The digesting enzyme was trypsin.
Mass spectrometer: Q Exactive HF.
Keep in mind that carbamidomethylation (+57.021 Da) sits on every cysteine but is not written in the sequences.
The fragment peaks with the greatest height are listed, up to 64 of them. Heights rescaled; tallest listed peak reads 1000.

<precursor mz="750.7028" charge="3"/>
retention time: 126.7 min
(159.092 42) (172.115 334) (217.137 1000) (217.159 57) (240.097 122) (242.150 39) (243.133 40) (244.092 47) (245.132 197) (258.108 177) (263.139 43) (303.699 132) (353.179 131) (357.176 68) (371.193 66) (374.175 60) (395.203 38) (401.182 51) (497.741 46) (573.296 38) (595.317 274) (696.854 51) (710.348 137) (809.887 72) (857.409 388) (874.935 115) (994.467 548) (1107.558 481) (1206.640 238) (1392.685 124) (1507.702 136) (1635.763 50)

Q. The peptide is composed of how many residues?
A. 18 amino acid residues.

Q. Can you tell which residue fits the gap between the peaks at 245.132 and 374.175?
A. Observed difference: 129.043. Matching residue: glutamate (E). Residue mass: 129.043.

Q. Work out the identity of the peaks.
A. a2 (217.137), y8 (994.467), y9 (1107.558), y7 (857.409), y5 (595.317), y10 (1206.640), b2 (245.132), int EQ (258.108), y6 (710.348), int IEQ-18 (353.179), y11 (1392.685), int EQ-18 (240.097), y14^2 (874.935), y13-17^2 (809.887), int LQD (357.176), int IEQ (371.193), b3 (374.175), y11^2 (696.854), int DWV (401.182), y13 (1635.763), int QD (244.092), y8^2 (497.741), imm(W) (159.092), int IE (243.133), int QL (242.150), y3 (395.203)

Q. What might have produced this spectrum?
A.
  MIEQLQDWVLHFDSLYGR (99%)

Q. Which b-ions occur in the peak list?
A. b2 and b3.

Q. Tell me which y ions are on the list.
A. y3, y5, y6, y7, y8, y9, y10, y11, y13 and y14.

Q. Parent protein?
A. ATP-dependent helicase/nuclease subunit A (addA, Q8DT76), residues 282 to 299.